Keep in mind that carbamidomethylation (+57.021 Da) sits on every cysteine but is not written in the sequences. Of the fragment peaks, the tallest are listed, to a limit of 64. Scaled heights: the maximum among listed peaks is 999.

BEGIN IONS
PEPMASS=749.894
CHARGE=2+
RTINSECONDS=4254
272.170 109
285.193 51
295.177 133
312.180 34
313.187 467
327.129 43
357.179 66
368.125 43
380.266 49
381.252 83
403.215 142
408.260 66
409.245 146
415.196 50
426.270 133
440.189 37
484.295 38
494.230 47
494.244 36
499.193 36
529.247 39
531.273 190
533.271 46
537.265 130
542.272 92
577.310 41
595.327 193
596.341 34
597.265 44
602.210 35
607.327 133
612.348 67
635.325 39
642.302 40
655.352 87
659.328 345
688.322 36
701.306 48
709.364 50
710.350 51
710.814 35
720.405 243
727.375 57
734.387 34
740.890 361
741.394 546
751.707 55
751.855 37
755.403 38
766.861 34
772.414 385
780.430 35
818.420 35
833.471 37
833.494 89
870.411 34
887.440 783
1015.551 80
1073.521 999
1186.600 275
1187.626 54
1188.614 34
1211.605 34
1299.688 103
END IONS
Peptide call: QALIWDIQQMPR (confident)
Theoretical neutral mass: 1497.7762 Da; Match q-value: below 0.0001; Precursor neutral mass: 1497.773 Da
Fragment ions:
272.170,y2
403.215,y3
531.273,y4
659.328,y5
772.414,y6
887.440,y7
1073.521,y8
537.265,y8²⁺
1186.600,y9
1299.688,y10
313.187,b3
426.270,b4
612.348,b5
727.375,b6
642.302,y5-NH3
870.411,y7-NH3
295.177,b3-H2O
408.260,b4-H2O
409.245,b4-NH3
595.327,b5-NH3
709.364,b6-H2O
710.350,b6-NH3
285.193,a3
740.890,prec-H2O²⁺
741.394,prec-NH3²⁺
357.179,int(DIQ)
415.196,int(IWD)
484.295,int(ALIW)

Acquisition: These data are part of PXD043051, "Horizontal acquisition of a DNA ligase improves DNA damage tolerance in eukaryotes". The sample comes from Adineta vaga. Sample details: material: whole animal soluble protein extract. The enzyme used for digestion was trypsin. The experiment used timsTOF Pro as its mass spectrometer.